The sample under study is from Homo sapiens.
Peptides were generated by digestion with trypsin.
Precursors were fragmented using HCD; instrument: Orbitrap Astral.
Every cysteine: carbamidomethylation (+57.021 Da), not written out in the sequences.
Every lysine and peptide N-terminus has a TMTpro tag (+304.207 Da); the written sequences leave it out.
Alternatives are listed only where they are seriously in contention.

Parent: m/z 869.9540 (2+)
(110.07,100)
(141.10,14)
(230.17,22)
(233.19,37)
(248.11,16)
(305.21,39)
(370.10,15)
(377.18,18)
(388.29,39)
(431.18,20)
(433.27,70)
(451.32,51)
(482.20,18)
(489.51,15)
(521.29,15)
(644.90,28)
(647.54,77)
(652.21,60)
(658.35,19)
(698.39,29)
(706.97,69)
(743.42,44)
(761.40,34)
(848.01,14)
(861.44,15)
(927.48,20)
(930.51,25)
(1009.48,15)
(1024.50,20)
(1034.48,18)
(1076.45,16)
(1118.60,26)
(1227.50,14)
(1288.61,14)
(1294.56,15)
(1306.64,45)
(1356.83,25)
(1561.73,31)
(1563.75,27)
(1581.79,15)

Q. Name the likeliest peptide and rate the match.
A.
1) QHQNTMEDK, almost certain

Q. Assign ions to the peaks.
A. 110.07: imm(H), 433.27: b1, 451.32: y1, 1306.64: y8, 305.21: intact tag, 698.39: b3, 1024.50: y6-17, 927.48: y5, 861.44: precursor-17(2+)

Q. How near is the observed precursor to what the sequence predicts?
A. A theoretical m/z of 869.9555 puts the error at -1.8 ppm.